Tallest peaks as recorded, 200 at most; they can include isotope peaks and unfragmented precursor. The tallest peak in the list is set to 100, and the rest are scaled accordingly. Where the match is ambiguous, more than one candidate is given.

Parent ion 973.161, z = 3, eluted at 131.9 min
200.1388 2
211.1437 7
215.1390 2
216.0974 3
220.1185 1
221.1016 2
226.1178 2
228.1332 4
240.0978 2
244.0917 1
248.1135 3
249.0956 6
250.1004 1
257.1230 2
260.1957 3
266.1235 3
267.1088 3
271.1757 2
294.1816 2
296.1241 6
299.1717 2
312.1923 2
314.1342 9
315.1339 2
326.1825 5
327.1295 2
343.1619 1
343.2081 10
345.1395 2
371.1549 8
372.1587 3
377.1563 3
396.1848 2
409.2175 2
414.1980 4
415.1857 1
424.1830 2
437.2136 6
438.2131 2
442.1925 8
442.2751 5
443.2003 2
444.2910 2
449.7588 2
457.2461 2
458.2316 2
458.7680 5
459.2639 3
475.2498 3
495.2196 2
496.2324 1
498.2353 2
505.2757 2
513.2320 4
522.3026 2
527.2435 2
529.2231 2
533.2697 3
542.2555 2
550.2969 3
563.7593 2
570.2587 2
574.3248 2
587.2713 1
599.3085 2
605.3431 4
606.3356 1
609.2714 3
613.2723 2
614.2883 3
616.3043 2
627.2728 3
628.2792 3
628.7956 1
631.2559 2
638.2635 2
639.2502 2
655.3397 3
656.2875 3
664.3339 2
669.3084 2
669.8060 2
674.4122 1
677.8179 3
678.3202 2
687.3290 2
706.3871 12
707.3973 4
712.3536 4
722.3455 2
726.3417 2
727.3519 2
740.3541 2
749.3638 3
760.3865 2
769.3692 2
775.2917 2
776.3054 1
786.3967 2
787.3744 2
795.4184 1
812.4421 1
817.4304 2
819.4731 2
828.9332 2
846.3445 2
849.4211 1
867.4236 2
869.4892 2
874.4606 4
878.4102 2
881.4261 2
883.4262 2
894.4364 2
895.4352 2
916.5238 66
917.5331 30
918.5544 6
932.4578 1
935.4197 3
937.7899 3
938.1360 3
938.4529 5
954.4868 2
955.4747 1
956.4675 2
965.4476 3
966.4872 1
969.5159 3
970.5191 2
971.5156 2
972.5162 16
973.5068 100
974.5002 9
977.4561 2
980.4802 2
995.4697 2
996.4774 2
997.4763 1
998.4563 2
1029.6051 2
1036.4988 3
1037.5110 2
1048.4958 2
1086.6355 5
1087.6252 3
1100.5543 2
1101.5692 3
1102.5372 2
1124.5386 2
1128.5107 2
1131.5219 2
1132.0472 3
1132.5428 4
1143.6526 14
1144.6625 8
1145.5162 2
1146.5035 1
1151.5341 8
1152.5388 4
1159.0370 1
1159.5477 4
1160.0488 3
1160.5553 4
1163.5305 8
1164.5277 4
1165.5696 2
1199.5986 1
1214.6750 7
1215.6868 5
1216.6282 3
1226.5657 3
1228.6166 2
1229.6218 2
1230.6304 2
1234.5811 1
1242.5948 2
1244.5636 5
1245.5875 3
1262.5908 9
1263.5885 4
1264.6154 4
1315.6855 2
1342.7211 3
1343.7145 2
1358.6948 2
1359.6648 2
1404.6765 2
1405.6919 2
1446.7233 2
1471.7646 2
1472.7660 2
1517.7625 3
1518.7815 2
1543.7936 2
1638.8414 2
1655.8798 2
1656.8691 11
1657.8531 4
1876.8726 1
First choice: FGGSALTDDALDVPTDGAAGGIPITYVPAR
How sure: 99%
Could also be: none
Formula: C129H201N33O44; Calculated mass: 2916.4505 Da; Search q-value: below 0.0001; Protein match: 7-cyano-7-deazaguanine synthase (queC, Q1LJY1); Protein's organism: Cupriavidus metallidurans; Precursor neutral mass: 2916.461 Da
Matched peaks: IP internal at 211.1437; LT internal at 215.1390; GSA internal at 216.0974; GGI internal at 228.1332; DGA internal at 244.0917; GAAG internal at 257.1230; PIT-H2O internal at 294.1816; PTD-H2O internal at 296.1241; AGGI internal at 299.1717; PIT internal at 312.1923; PTD internal at 314.1342; y3-NH3 at 326.1825; y3 at 343.2081; TDGA internal at 345.1395; PTDG internal at 371.1549; PTDG internal M+1 at 372.1587; DDAL internal at 415.1857; PTDGA internal at 442.1925; y4 at 442.2751; PTDGA internal M+1 at 443.2003; y8-H2O 2+ at 449.7588; y8 2+ at 458.7680; a6 at 505.2757; PTDGAA internal at 513.2320; b6 at 533.2697; PITYV internal at 574.3248; y5 at 605.3431; b7-H2O at 616.3043; y6 at 706.3871; y7 at 819.4731; y8 at 916.5238; y8 M+1 at 917.5331; b10 at 935.4197; y9 at 1029.6051; b11 at 1048.4958; y10 at 1086.6355; y11 at 1143.6526; y11 M+1 at 1144.6625; b12-H2O at 1145.5162; b12 at 1163.5305; b12 M+1 at 1164.5277; y12 at 1214.6750; y12 M+1 at 1215.6868; b13-H2O at 1244.5636; b13 at 1262.5908; b13 M+1 at 1263.5885; b14 at 1359.6648; y17-NH3 at 1638.8414; y17 at 1655.8798

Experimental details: Sample origin: Cupriavidus metallidurans CH34. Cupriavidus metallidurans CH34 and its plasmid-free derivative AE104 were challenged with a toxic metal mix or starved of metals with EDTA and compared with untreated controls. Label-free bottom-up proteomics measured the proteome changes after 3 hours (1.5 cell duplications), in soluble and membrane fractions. Experimental condition: medium: Tris-buffered mineral salt medium with sodium gluconate. Digestion of the proteins employed trypsin. MS instrument: Orbitrap Exploris 480 | fragmentation: HCD.